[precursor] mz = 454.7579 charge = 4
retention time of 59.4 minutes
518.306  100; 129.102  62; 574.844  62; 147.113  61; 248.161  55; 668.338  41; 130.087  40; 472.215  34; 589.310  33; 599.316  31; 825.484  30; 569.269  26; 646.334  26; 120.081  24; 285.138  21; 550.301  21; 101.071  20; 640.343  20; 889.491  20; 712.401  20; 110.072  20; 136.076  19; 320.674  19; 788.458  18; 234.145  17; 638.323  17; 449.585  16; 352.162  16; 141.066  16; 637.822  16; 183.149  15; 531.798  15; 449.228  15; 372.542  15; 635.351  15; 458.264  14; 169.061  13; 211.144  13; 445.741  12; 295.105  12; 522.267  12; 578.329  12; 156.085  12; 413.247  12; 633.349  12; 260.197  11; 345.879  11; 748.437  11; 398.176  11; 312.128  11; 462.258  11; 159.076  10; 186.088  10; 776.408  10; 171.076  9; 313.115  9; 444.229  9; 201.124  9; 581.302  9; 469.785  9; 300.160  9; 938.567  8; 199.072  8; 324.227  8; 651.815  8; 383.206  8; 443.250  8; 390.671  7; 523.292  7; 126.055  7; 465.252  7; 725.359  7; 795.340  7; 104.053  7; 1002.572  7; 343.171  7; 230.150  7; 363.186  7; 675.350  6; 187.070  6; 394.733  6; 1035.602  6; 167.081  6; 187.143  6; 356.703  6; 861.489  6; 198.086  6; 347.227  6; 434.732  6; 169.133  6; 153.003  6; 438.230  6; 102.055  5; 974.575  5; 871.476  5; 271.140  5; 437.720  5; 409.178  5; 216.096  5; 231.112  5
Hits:
- DAREPVIGARYVQTLK - 99%
Mods: none
Molecular formula: C80H134N24O24
Bond coverage: 8 of 15
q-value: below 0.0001
Organism: Mus musculus
Annotated peaks: {"147.113": "y1", "260.197": "y2", "1035.602": "y9", "518.306": "y9²⁺", "574.844": "y10²⁺", "187.070": "b2", "343.171": "b3", "472.215": "b4", "569.269": "b5", "285.138": "b5²⁺", "668.338": "b6", "129.102": "y1-H2O", "130.087": "y1-NH3", "169.061": "b2-H2O", "159.076": "a2", "640.343": "a6", "383.206": "internal REP", "101.071": "immonium Q", "102.055": "immonium E", "136.076": "immonium Y"}
Apparently also in the isolation window: QSNPLLIHVDTK (3+), giving b2 216.096, y2 248.161, y3 363.186, y4 462.258, y5 599.316, y6 712.401, y7 825.484, y8 938.567, b9 1002.572

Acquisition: The sample analysed here came from Mus musculus. Sample details: strain: C57BL/10J; extract: SDS lysate, MED FASP LysC and trypsin digest. The peptides come from proteins digested with trypsin. The instrument was Q Exactive HF, and the fragmentation method was HCD.